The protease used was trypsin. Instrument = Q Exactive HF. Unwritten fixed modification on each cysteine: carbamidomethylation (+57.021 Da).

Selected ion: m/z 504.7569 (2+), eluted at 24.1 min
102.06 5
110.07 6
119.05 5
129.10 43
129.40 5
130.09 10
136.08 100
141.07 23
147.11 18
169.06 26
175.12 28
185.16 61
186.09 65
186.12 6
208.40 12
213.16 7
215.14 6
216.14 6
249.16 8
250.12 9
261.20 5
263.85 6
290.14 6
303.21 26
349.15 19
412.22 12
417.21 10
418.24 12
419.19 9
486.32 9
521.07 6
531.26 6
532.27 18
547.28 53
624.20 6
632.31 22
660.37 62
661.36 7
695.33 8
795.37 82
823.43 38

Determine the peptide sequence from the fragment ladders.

Precursor: m/z 504.7569; charge: 2+; neutral mass: 1007.499 Da.

y series, C-terminal residue first, counted from water plus a proton (19.018):
y1 147.11: +128.09 = K
y2 303.21: +156.10 = R
y3 418.24: +115.03 = D
y4 547.28: +129.04 = E
y5 660.37: +113.09 = L/I
y6 823.43: +163.06 = Y
MH+ - last y ion: 185.08 = maybe A + N, or G + Q; order not shown

b series, reading in from the N-terminus, initial value a proton (1.007):
b2 186.09: +185.08 = maybe A + N, or G + Q; order not shown
b3 349.15: +163.06 = Y

Putting the steps together: [185.08 Da]YLEDRK. This is not a full sequence. Read L as L or I.

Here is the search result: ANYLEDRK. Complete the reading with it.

185.08 = AN (calculated 185.080)
Peptide mass: 1007.504 Da (calculated).

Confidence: 0.99
Annotation:
ion	m/z
y1	147.11
y2	303.21
y3	418.24
y4	547.28
y5	660.37
y6	823.43
y6++	412.22
b2	186.09
b3	349.15
y1-H2O	129.10
y1-NH3	130.09
b2-NH3	169.06
immonium E	102.06
immonium Y	136.08